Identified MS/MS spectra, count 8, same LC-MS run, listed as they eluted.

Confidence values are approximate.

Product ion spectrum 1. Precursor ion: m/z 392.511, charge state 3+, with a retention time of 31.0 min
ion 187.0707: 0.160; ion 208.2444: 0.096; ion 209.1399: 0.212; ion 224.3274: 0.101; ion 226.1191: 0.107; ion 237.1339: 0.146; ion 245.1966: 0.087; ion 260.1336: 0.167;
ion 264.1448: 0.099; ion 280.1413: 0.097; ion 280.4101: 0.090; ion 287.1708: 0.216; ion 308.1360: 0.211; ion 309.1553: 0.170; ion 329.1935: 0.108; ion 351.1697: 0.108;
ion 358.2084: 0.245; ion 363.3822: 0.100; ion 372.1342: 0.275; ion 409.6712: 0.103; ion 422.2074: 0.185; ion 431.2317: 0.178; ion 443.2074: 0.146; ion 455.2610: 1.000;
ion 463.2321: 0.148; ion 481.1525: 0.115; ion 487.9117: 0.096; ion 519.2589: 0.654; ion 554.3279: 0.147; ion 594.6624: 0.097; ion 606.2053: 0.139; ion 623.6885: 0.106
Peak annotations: 455.2610 = y5-CH4SO | 519.2589 = y5 | 372.1342 = SM(ox)H internal | 358.2084 = y4-CH4SO | 287.1708 = y3-CH4SO | 422.2074 = y4 | 260.1336 = y5++ | 187.0707 = b2 | 554.3279 = y6-CH4SO | 351.1697 = y3 | 226.1191 = PAG internal
Candidate peptides:
#1 DASM(ox)HVPAGM(ox)K (0.90)

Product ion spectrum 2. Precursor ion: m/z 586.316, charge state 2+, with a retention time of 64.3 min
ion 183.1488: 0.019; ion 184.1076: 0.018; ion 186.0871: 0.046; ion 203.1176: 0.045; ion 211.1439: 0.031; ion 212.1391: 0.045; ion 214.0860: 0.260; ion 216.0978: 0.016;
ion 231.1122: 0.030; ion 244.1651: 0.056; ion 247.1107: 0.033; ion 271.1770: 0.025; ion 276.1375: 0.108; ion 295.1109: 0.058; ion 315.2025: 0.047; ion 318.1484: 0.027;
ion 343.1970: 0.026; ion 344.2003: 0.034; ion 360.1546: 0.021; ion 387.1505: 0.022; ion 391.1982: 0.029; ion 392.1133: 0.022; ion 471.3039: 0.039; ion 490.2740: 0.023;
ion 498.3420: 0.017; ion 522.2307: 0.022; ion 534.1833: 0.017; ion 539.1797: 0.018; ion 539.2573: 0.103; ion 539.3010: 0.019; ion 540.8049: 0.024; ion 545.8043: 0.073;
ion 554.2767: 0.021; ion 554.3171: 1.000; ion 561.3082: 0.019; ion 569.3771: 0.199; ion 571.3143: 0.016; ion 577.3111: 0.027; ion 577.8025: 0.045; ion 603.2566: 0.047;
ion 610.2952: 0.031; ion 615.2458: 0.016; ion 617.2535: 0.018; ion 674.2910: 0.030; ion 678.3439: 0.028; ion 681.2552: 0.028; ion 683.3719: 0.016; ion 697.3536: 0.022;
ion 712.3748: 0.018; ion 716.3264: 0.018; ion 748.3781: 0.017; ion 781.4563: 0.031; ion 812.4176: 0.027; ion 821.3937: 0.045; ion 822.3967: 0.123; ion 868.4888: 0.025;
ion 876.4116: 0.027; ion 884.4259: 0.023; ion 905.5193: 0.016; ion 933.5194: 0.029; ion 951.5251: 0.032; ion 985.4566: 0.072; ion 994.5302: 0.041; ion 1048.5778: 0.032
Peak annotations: 554.3171 = prec-CH4SO++ | 569.3771 = y5 | 539.2573 = b5-CH4SO | 603.2566 = b5 | 577.8025 = prec-NH3++ | 951.5251 = y9-CH4SO | 610.2952 = b6-CH4SO | 781.4563 = y7 | 674.2910 = b6 | 933.5194 = b9-CH4SO | 577.3111 = prec-H2O++ | 868.4888 = y8 | 271.1770 = y2-NH3 | 884.4259 = b8 | 498.3420 = y4
Candidate peptides:
#1 RM(ox)SPDAPIIR (0.90)
Probable co-eluting peptide: FM(ox)EDAAVM(ox)KP, 2+, precursor 585.76. Ions: 244.1651 = y2 | 295.1109 = b2 | 391.1982 = y3 | 539.1797 = b4 | 561.3082 = y5 | 681.2552 = b6 | 876.4116 = y8

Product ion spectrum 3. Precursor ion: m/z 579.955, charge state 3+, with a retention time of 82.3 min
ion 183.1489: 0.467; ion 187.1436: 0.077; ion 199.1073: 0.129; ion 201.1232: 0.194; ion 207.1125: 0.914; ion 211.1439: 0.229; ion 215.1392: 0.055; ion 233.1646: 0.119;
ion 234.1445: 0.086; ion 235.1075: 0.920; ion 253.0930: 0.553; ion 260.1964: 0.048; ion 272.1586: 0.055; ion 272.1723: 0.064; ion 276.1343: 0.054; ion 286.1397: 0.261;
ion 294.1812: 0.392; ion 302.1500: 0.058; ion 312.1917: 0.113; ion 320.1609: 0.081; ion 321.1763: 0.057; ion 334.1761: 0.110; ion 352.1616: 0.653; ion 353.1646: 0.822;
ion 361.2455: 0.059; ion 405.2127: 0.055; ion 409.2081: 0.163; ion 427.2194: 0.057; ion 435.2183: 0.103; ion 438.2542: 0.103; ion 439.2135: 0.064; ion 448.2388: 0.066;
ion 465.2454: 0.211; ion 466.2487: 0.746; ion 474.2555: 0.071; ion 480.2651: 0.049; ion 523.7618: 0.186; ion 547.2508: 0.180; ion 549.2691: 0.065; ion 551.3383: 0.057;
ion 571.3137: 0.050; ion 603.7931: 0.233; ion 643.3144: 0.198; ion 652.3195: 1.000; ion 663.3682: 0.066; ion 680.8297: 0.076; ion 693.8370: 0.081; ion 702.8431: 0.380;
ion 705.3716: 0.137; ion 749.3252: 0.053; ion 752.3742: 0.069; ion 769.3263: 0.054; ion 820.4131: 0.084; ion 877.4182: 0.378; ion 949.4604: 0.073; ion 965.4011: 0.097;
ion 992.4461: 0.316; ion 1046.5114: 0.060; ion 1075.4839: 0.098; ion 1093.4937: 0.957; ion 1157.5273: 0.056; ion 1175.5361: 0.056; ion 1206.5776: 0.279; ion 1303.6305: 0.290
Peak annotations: 652.3195 = y12++ | 1093.4937 = y10 | 235.1075 = b2 | 207.1125 = a2 | 183.1489 = PL-CO internal | 294.1812 = TPL-H2O internal | 702.8431 = y13++ | 877.4182 = y8 | 992.4461 = y9 | 1303.6305 = y12 | 1206.5776 = y11 | 603.7931 = y11++ | 211.1439 = PL internal | 643.3144 = y12-H2O++ | 201.1232 = VT internal | 547.2508 = y10++ | 705.3716 = y6 | 199.1073 = TP internal | 312.1917 = TPL internal | 334.1761 = b3 | 1075.4839 = y10-H2O | 234.1445 = y2 | 693.8370 = y13-H2O++ | 187.1436 = LT-CO internal | 752.3742 = y14++ | 549.2691 = y5 | 439.2135 = y8++ | 427.2194 = PLTD internal | 321.1763 = y3 | 272.1586 = AVT internal | 215.1392 = LT internal
Candidate peptides:
#1 YAVTPLTDGDRPMSSK (0.99)

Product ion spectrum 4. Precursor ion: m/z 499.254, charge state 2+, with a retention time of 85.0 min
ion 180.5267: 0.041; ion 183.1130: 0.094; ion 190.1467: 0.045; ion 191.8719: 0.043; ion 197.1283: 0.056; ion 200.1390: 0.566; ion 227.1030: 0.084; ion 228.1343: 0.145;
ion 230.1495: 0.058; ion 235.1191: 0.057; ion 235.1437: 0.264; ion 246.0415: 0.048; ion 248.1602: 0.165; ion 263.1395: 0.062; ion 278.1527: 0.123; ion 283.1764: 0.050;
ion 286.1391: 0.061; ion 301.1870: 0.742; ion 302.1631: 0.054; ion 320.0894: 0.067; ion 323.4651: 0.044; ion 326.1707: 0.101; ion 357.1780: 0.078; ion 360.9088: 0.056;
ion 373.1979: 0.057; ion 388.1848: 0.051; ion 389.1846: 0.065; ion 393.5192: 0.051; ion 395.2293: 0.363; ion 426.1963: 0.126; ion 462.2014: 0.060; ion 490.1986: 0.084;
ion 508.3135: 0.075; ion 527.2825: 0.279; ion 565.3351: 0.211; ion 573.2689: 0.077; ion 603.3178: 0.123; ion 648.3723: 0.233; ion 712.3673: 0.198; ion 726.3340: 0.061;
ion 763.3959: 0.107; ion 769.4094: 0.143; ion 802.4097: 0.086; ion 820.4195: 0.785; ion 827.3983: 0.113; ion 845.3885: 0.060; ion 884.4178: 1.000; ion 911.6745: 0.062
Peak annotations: 884.4178 = y8 | 820.4195 = y8-CH4SO | 395.2293 = y3 | 648.3723 = y6-CH4SO | 565.3351 = y5 | 712.3673 = y6 | 248.1602 = y2 | 426.1963 = b5-CH4SO | 827.3983 = y7 | 763.3959 = y7-CH4SO | 490.1986 = b5 | 508.3135 = y4 | 320.0894 = GDM(ox) internal | 286.1391 = b3 | 462.2014 = a5 | 230.1495 = y2-H2O
Candidate peptides:
#1 IGDM(ox)GLFTK (0.99)
Probable co-eluting peptide: NIELPEPGK, 2+, precursor 498.77. Ions: 228.1343 = b2 | 301.1870 = y3 | 357.1780 = b3 | 527.2825 = y5 | 769.4094 = y7

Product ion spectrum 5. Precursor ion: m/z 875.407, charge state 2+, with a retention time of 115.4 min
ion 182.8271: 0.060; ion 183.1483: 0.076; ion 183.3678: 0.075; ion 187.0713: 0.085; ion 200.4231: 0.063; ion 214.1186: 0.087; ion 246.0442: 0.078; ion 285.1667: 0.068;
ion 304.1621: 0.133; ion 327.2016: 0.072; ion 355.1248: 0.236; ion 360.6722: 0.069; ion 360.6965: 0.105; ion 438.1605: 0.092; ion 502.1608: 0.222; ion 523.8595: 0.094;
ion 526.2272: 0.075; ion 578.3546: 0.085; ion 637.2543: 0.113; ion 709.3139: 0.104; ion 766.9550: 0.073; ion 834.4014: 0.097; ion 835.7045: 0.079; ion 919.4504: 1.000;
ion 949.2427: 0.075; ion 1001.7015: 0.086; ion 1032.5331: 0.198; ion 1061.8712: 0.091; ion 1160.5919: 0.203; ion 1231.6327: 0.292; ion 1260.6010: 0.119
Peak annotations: 919.4504 = y7 | 1231.6327 = y10 | 355.1248 = b4-NH3 | 502.1608 = b5-NH3 | 1160.5919 = y9 | 1032.5331 = y8 | 304.1621 = y2 | 709.3139 = y5 | 187.0713 = GE internal | 526.2272 = b6-CH4SO
Candidate peptides:
#1 QGEGM(ox)AQLPLFEEER (0.90)

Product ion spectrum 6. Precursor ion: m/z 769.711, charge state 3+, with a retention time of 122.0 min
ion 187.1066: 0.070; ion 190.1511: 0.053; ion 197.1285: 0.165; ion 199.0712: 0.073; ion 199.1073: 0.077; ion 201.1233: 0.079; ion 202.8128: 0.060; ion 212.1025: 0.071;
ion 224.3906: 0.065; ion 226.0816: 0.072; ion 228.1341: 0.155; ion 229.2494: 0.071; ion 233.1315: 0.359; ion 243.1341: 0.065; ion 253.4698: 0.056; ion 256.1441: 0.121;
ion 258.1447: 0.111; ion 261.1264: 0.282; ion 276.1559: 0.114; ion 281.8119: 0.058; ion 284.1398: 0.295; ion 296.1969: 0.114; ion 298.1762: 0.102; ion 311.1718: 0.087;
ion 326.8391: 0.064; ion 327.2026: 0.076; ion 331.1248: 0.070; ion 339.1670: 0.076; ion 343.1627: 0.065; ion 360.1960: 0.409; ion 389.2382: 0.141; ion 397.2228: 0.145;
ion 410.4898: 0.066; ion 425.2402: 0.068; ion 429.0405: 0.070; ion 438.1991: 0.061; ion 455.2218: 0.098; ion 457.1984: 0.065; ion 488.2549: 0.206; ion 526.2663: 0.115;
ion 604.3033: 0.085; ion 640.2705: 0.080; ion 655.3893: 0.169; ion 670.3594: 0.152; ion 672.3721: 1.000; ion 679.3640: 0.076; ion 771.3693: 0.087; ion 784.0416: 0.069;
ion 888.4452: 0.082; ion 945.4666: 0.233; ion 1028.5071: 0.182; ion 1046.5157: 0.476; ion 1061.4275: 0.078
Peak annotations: 672.3721 = y5 | 1046.5157 = y9 | 360.1960 = b3 | 233.1315 = a2 | 284.1398 = PW internal | 261.1264 = b2 | 945.4666 = y8 | 488.2549 = b4 | 1028.5071 = y9-H2O | 197.1285 = b2-CH4SO | 228.1341 = VQ internal | 670.3594 = b6-H2O | 397.2228 = PWI internal | 389.2382 = y3 | 256.1441 = PW-CO internal | 526.2663 = PWIE internal | 276.1559 = y2 | 296.1969 = b3-CH4SO | 258.1447 = y2-H2O | 888.4452 = y7 | 201.1233 = SI internal | 331.1248 = SNE internal | 187.1066 = SV internal | 243.1341 = IE internal
Candidate peptides:
#1 M(ox)LVQSIGSNESVTGTDPWIEK (0.90)

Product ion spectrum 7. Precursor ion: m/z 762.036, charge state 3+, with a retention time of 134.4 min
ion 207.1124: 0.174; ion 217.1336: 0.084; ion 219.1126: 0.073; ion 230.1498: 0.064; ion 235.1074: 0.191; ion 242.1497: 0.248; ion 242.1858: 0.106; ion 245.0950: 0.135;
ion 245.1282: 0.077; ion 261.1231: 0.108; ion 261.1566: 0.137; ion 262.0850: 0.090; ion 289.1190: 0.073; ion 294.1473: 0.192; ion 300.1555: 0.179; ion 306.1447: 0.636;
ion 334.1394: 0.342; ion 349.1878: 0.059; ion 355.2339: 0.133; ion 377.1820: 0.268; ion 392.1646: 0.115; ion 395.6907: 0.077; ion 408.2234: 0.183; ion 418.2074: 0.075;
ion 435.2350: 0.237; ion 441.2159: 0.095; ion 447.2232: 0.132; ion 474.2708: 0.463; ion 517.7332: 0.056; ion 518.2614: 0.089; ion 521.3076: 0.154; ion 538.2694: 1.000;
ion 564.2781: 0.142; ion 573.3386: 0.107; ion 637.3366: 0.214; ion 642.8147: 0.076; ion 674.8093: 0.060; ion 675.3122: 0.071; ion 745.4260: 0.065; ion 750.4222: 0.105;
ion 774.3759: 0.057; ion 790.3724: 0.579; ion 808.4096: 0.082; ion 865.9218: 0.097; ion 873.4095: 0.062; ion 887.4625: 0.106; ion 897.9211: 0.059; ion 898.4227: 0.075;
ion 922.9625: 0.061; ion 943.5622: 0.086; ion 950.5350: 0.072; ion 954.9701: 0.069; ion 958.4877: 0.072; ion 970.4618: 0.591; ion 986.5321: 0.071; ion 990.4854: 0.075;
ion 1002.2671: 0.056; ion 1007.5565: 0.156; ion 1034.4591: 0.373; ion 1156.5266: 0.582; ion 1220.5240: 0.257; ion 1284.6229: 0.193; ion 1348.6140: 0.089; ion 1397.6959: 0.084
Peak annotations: 306.1447 = b3 | 970.4618 = y8-CH4SO | 1156.5266 = y10-CH4SO | 790.3724 = y6 | 1034.4591 = y8 | 334.1394 = DAF internal | 377.1820 = b4 | 1220.5240 = y10 | 435.2350 = y3 | 1284.6229 = y11-CH4SO | 300.1555 = AID internal | 564.2781 = y4 | 447.2232 = IDAF internal | 865.9218 = y15-CH4SO++ | 1348.6140 = y11 | 1397.6959 = y12-CH4SO | 395.6907 = y6++ | 642.8147 = y11-CH4SO++ | 418.2074 = y3-NH3 | 898.4227 = y15++ 13C | 675.3122 = y5-H2O | 873.4095 = y7-CH4SO | 674.8093 = y11++ | 897.9211 = y15++ | 349.1878 = a4 | 517.7332 = y8++
Candidate peptides:
#1 AAYAIDAFLKGEPM(ox)PEEPYR (0.90)
Probable co-eluting peptide: VGVNM(ox)GSLIVPFM(ox)K, 2+, precursor 762.40. Ions: 294.1473 = y2 | 441.2159 = y3 | 538.2694 = y4 | 637.3366 = y5 | 750.4222 = y6 | 774.3759 = b8 | 887.4625 = b9 | 950.5350 = y8 | 986.5321 = b10 | 1007.5565 = y9

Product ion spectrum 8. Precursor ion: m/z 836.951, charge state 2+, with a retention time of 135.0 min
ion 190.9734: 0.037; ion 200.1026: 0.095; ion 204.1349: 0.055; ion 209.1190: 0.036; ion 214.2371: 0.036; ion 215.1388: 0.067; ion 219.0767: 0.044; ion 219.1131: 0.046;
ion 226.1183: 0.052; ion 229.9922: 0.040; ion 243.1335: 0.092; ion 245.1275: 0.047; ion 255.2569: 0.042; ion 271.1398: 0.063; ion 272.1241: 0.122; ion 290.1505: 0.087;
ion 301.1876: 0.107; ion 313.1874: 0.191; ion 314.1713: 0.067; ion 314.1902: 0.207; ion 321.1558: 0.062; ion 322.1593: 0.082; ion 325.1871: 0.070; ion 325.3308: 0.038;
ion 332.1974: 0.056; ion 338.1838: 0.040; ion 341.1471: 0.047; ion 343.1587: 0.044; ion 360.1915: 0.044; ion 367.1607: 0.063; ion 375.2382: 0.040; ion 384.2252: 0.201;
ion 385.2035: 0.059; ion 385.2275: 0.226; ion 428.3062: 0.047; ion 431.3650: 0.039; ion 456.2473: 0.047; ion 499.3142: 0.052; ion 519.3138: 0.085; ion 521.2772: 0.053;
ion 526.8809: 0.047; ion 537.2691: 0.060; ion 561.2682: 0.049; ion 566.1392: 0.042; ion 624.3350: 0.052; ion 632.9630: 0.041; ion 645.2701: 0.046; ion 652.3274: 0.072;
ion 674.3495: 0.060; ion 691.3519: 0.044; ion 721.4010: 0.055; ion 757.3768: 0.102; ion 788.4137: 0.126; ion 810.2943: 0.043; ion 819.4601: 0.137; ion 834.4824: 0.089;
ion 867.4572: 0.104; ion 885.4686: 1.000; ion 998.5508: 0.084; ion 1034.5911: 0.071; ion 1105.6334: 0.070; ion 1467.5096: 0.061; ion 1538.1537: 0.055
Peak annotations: 885.4686 = y9 | 788.4137 = y8 | 272.1241 = b3 | 867.4572 = y9-H2O | 290.1505 = FAA internal | 519.3138 = y5 | 998.5508 = y10 | 314.1713 = AEL internal | 367.1607 = PPGD internal | 674.3495 = b7 | 385.2035 = b4 | 332.1974 = LFA internal | 341.1471 = PGDA internal
Candidate peptides:
#1 AAELFAALPPGDATLSK picked at isotope +1 (0.90)

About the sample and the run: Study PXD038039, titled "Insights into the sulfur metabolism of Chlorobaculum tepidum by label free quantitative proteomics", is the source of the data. The sample was sourced from Chlorobaculum tepidum TLS. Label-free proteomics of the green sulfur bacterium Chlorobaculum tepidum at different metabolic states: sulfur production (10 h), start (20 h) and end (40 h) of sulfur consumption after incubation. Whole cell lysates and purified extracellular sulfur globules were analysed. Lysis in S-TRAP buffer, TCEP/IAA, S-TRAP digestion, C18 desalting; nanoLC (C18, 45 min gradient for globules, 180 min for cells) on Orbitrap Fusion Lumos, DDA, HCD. The sample: material: whole cell lysate; time: 40 hours post incubation. Peptides were generated by digestion with trypsin. These are HCD spectra.